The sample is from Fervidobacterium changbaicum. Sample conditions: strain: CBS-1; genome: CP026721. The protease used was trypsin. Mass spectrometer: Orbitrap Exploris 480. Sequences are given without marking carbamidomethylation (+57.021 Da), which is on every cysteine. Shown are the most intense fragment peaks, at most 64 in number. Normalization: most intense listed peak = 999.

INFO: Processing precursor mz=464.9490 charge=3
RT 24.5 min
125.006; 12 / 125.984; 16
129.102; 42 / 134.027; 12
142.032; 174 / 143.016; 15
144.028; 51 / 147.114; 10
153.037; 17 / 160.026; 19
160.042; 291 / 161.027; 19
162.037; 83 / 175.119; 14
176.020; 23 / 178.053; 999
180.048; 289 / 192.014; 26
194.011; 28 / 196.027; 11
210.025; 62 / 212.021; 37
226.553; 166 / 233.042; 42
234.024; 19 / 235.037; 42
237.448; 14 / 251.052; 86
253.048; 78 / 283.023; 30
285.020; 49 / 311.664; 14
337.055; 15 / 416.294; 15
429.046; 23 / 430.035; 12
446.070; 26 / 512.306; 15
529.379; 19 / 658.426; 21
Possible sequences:
1) KLEHNLEILKR [90%]
Modified residues: none; Monoisotopic mass: 1391.8249 Da; Matched intensity: 3%; Cleavages seen: 5 of 10
Annotated peaks: 658.426 y5 | 529.379 y4 | 416.294 y3 | 311.664 b5²⁺ | 175.119 y1